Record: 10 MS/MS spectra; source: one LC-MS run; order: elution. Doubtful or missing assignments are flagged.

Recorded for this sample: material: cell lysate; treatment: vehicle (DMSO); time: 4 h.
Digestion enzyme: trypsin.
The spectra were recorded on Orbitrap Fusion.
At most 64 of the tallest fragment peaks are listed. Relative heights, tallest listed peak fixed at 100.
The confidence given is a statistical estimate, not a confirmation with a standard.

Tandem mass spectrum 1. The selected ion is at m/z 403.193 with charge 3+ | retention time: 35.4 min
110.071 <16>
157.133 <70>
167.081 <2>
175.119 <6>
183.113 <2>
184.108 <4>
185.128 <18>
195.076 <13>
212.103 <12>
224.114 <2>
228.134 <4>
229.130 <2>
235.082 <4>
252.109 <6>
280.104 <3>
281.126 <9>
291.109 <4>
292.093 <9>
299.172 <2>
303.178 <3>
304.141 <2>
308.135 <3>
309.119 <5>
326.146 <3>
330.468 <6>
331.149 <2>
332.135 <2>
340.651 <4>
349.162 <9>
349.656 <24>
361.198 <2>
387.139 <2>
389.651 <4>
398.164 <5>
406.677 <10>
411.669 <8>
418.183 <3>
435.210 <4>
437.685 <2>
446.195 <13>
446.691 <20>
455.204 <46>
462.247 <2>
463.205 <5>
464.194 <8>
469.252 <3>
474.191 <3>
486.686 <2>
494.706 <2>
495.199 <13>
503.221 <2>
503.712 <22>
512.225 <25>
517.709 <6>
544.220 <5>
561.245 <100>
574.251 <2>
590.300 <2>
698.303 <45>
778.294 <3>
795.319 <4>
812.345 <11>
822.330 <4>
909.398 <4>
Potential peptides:
* ALNPNHPC[+58.0055]QR, probability 0.90
Peak labels: y4 at 561.245; a2 at 157.133; y7++ at 455.204; y5 at 698.303; y8++ at 512.225; y5++ at 349.656; y8-NH3++ at 503.712; y7-NH3++ at 446.691; b2 at 185.128; H immonium at 110.071; int(NP) at 212.103; y6 at 812.345; y6++ at 406.677; y4++ at 281.126; int(PNH) at 349.162; y3 at 464.194; y1 at 175.119; int(NH) at 252.109; y4-NH3 at 544.220; y6-NH3++ at 398.164; int(NPNH) at 463.205; y6-NH3 at 795.319; int(LN) at 228.134; y7 at 909.398; int(NP-CO) at 184.108; y2 at 303.178; int(NPN) at 326.146; b3 at 299.172; int(NH-CO) at 224.114

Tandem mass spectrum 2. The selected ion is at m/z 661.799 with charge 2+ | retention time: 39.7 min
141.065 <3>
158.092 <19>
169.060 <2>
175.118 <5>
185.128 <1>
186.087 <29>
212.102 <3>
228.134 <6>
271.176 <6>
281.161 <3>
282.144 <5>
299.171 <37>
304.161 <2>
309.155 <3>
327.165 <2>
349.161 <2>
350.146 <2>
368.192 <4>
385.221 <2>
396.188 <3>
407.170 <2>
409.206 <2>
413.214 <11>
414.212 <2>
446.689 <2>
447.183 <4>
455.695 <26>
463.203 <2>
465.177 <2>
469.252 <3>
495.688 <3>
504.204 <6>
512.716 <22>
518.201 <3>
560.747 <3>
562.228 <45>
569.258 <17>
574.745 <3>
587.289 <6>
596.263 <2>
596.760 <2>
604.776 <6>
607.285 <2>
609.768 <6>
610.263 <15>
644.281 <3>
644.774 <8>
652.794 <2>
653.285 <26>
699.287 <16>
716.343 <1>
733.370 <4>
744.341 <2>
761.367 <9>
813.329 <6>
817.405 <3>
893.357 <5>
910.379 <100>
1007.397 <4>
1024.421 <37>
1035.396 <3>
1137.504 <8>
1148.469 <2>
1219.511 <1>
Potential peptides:
* NALNPNHPC[+58.0055]ER, probability 0.90
Organism: Enterocloster hominis
Peak labels: y7 at 910.379; y4 at 562.228; y8 at 1024.421; b3 at 299.171; b2 at 186.087; y7++ at 455.695; prec-NH3++ at 653.285; y8++ at 512.716; a2 at 158.092; y9++ at 569.258; y5 at 699.287; b4 at 413.214; b7 at 761.367; y9 at 1137.504; y10++ at 604.776; y6 at 813.329; y8-NH3++ at 504.204; int(LN) at 228.134; a3 at 271.176; y1 at 175.118; b3-NH3 at 282.144; y7-NH3 at 893.357; y8-NH3 at 1007.397; y7-NH3++ at 447.183; a7 at 733.370; b3-H2O at 281.161; y9-NH3++ at 560.747; b10++ at 574.745; int(NP) at 212.102; b4-NH3 at 396.188; b10 at 1148.469; b7-NH3 at 744.341; int(PNH) at 349.161; prec-H2O++ at 652.794; y6++ at 407.170; y3 at 465.177; b6-NH3 at 607.285; b2-NH3 at 169.060; y7-H2O++ at 446.689; y10-NH3++ isotope at 596.760; a4 at 385.221; y10-NH3++ at 596.263; int(NPNH) at 463.203; y5++ at 350.146; y2 at 304.161; int(AL) at 185.128

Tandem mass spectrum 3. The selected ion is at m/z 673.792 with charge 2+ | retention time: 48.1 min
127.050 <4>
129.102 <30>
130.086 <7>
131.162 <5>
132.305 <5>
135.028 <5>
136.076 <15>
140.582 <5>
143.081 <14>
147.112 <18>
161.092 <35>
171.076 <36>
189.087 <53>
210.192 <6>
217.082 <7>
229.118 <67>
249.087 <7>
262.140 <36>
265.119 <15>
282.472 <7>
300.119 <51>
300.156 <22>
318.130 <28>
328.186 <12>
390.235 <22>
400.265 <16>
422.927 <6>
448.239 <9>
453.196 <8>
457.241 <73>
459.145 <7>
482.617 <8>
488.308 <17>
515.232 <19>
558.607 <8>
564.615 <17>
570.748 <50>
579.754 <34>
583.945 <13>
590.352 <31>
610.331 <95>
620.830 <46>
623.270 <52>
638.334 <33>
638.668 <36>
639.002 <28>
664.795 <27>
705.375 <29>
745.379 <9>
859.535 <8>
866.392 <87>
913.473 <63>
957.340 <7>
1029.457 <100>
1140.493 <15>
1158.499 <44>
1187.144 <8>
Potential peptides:
* TSEYC[+58.0055]DSLKDK, probability 0.90
Organism: Enterocloster hominis
Peak labels: y8 at 1029.457; y7 at 866.392; b2 at 189.087; y10++ at 623.270; b3-H2O at 300.119; y9-H2O++ at 570.748; y9 at 1158.499; b2-H2O at 171.076; y2 at 262.140; a2 at 161.092; y9++ at 579.754; y5 at 590.352; y1-H2O at 129.102; y6 at 705.375; b3 at 318.130; y3 at 390.235; y8++ at 515.232; y1 at 147.112; Y immonium at 136.076; y9-H2O at 1140.493; y1-NH3 at 130.086; int(SE) at 217.082

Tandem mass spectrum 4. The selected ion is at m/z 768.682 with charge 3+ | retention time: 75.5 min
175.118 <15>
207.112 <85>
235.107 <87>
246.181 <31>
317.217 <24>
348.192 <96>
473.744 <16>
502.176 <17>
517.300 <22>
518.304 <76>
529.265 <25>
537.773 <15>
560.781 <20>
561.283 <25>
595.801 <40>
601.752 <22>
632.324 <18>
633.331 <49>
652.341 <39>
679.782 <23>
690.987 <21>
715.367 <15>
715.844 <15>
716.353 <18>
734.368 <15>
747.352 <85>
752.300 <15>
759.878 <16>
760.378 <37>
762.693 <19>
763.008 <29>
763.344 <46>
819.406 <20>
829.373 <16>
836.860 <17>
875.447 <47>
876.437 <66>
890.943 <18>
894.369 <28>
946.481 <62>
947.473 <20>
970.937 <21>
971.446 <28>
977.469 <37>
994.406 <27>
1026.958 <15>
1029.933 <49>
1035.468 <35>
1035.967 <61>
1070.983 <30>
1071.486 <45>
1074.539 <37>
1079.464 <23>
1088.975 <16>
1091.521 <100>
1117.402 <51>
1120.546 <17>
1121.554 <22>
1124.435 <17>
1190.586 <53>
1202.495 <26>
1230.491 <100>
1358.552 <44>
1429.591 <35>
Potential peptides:
* YAEC[+58.0055]ARFC[+58.0055]GIQAKDDAEAVK, probability 0.90
Peak labels: b10 at 1230.491; b2 at 235.107; y7 at 747.352; a2 at 207.112; y9 at 946.481; y18++ isotope at 1035.967; b9 at 1117.402; b18++ at 1029.933; y8 at 875.447; prec-NH3+++ isotope at 763.344; y19++ isotope at 1071.486; b11 at 1358.552; y10 at 1074.539; b12 at 1429.591; y18++ at 1035.468; y2 at 246.181; y19++ at 1070.983; prec-NH3+++ at 763.008; b15++ at 894.369; y17++ isotope at 971.446; b17++ at 994.406; a10 at 1202.495; y10-NH3++ at 529.265; y3 at 317.217; b11++ at 679.782; b19++ at 1079.464; y5 at 517.300; y17++ at 970.937; y6 at 632.324; b14++ at 836.860; y9++ at 473.744; b6 at 752.300; y18-NH3++ at 1026.958; y10++ at 537.773

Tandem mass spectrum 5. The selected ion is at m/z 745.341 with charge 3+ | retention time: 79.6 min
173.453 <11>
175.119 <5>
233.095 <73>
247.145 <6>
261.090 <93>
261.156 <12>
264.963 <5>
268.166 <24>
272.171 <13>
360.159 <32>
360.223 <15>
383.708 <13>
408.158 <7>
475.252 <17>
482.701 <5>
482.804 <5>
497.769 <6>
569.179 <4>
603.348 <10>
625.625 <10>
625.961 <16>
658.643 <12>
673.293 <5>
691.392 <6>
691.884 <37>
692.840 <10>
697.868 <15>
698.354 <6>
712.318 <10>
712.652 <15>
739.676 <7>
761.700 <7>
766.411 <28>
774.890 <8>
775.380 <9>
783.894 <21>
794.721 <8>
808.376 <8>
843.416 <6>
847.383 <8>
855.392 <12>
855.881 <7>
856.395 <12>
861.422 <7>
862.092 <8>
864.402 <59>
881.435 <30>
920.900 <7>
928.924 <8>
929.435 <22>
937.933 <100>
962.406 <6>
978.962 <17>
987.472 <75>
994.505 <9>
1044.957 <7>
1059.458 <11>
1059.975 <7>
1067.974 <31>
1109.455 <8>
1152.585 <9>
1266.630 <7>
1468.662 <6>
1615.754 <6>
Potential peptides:
* VC[+58.0055]VFC[+58.0055]GDKNGTIDYKDVNK, probability 0.90
Peak labels: y16++ at 937.933; b2 at 261.090; y17++ at 987.472; a2 at 233.095; y15++ at 864.402; b3 at 360.159; y18++ at 1067.974; y7 at 881.435; y6 at 766.411; y14++ at 783.894; y17-NH3++ at 978.962; y4 at 475.252; y16+++ isotope at 625.961; y18+++ isotope at 712.652; y3 at 360.223; y12++ at 697.868; y6++ at 383.708; y17+++ at 658.643; y2 at 261.156; y15-H2O++ at 855.392; y18-NH3++ at 1059.458; y5 at 603.348; y16+++ at 625.625; y18+++ at 712.318; y8 at 994.505; y10 at 1152.585; y14-NH3++ at 775.380; y16-H2O++ at 928.924; y14-H2O++ at 774.890; int(C[+58.0055]VF) at 408.158; y11 at 1266.630; prec-NH3+++ at 739.676; y15-NH3++ at 855.881; int(VF) at 247.145; y8++ at 497.769

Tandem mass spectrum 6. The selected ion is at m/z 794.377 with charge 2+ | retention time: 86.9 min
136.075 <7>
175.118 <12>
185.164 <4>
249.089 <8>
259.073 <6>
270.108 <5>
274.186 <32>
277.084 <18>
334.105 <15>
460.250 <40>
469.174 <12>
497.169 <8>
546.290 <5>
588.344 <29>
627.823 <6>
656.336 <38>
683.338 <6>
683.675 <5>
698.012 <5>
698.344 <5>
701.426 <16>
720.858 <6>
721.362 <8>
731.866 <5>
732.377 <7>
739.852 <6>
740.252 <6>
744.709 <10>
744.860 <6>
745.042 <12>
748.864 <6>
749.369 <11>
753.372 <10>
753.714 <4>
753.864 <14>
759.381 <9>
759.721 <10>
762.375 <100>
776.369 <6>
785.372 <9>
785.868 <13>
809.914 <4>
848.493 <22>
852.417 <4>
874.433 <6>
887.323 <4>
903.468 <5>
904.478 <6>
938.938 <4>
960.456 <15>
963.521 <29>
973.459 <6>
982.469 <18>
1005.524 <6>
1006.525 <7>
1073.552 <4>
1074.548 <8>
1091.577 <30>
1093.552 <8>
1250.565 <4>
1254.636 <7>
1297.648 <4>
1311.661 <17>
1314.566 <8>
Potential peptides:
* M(ox)EGYQDFLKGEVR, probability 0.99
Elemental formula: C69H106N18O23S; Monoisotopic mass: 1586.7399 Da; Backbone bonds with an ion: 11 of 12; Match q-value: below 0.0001; Organism: [Clostridium] asparagiforme; Stretches of unproven order: G10-E11
Peak labels: prec-CH4SO++ at 762.375; y4 at 460.250; y11++ at 656.336; y2 at 274.186; y9 at 1091.577; y8 at 963.521; y5 at 588.344; y7 at 848.493; b2 at 277.084; y11 at 1311.661; y6 at 701.426; b3 at 334.105; prec-NH3++ at 785.868; a4 at 469.174; y1 at 175.118; prec-H2O++ at 785.372; a2 at 249.089; y12++ isotope at 721.362; b11 at 1314.566; y9-NH3 at 1074.548; b4 at 497.169; y10 at 1254.636; Y immonium at 136.075; b6 at 740.252; y10++ at 627.823; y12++ at 720.858; b2-H2O at 259.073; y9++ at 546.290; b3-CH4SO at 270.108; b11-CH4SO at 1250.565; b7 at 887.323

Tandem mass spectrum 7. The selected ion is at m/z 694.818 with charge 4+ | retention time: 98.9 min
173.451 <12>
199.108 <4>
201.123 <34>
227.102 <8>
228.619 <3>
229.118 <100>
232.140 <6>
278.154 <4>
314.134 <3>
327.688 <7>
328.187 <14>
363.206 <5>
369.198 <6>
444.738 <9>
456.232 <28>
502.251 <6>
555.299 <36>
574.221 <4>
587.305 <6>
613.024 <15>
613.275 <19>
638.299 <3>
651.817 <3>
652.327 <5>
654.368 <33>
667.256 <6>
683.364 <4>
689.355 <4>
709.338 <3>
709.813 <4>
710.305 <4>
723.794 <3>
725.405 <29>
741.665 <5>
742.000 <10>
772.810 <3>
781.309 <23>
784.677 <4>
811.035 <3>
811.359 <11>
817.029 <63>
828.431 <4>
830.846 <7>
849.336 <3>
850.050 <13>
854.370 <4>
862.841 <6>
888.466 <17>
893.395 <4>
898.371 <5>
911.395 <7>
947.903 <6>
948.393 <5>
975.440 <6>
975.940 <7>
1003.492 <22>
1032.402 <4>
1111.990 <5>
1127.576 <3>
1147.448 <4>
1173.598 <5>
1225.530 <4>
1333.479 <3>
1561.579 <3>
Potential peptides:
* VEVPESWKNC[+58.0055]EDEGLDYAVVSHGR, probability 0.90
Organism: Enterocloster citroniae
Peak labels: b2 at 229.118; y21+++ at 817.029; y5 at 555.299; a2 at 201.123; y6 at 654.368; y7 at 725.405; y4 at 456.232; y9 at 1003.492; y21++++ isotope at 613.275; y8 at 888.466; y21++++ at 613.024; b3 at 328.187; y22+++ at 850.050; y19+++ isotope at 742.000; y8++ at 444.738; int(PE) at 227.102; y6++ at 327.688; y16++ at 911.395; y17++ isotope at 975.940; b14++ at 830.846; y2 at 232.140; y3 at 369.198; y9++ at 502.251; y11++ at 587.305; y17++ at 975.440; y19++ at 1111.990; y7++ at 363.206; y11 at 1173.598; y19+++ at 741.665; y5++ at 278.154; int(PE-CO) at 199.108; y15++ at 854.370; y20+++ at 784.677; int(PES) at 314.134; y13++ at 709.338; y4++ at 228.619

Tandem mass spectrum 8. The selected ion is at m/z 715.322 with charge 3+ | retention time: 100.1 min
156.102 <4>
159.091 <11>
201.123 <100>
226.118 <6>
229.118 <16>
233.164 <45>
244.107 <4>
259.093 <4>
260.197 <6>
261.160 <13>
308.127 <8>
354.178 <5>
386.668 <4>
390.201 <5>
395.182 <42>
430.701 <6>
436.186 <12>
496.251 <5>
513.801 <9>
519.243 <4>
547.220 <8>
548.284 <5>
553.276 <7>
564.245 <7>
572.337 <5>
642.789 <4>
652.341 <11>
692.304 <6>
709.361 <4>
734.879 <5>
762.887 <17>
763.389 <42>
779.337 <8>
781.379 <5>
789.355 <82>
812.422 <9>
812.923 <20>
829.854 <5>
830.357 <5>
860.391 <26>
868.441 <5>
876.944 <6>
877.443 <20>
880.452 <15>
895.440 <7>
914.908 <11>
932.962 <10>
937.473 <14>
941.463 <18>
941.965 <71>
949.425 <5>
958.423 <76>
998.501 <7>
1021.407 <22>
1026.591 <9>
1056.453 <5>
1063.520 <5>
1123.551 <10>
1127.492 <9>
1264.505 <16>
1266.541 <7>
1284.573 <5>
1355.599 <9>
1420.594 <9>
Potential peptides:
* DISGLTHGVGWC[+58.0055]APQQGAC[+58.0055]K, probability 0.90
Peak labels: a2 at 201.123; y7 at 789.355; y18++ at 958.423; y7++ at 395.182; y8 at 860.391; y9 at 1021.407; b2 at 229.118; y11 at 1264.505; b9 at 880.452; b10 at 937.473; y4 at 436.186; y17++ at 914.908; W immonium at 159.091; b11 at 1123.551; y13 at 1420.594; b13 at 1355.599; y14++ at 779.337; y2 at 308.127; y5-NH3 at 547.220; b11-H2O++ at 553.276; y5 at 564.245; y8++ at 430.701; int(PQ) at 226.118; y6 at 692.304; y15++ isotope at 830.357; b12 at 1284.573; int(PQQ) at 354.178; y18-H2O++ at 949.425; y15++ at 829.854; b8 at 781.379; y7-NH3++ at 386.668; int(GW) at 244.107; b12++ at 642.789

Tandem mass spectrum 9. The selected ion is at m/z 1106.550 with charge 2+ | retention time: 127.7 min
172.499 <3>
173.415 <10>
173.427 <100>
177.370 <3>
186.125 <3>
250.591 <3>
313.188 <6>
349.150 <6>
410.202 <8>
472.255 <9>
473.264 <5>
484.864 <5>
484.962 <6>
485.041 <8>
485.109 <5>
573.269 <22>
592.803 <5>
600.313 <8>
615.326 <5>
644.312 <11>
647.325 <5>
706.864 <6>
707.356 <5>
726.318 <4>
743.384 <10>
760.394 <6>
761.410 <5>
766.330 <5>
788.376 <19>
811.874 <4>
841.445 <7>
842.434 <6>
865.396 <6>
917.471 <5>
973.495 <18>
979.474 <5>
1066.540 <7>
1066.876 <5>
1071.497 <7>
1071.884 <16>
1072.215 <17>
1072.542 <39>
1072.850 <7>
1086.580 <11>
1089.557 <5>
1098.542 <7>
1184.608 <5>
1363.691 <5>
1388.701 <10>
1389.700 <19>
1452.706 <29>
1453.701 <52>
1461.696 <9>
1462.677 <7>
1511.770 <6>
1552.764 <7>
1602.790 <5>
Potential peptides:
* QALNYAVPYDVIVNDVM(ox)SGK, probability 0.60
Peak labels: y13 at 1452.706; b5-NH3 at 573.269; b6-NH3 at 644.312; y13-CH4SO at 1388.701; b7-NH3 at 743.384; b4-NH3 at 410.202; y8 at 865.396; b7 at 760.394; b3 at 313.188; y7 at 766.330

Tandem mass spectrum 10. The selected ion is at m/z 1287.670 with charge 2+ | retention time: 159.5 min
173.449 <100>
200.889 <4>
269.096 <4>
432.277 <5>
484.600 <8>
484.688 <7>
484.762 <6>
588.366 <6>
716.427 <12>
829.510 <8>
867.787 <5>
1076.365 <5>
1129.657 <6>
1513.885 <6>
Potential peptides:
* SIIGEGTEIC[+58.0055]GEVVNSVIGAGVTIAK, probability 0.60
Peak labels: y8 at 716.427; y9 at 829.510; y6 at 588.366; y12 at 1129.657; y16 at 1513.885; y4 at 432.277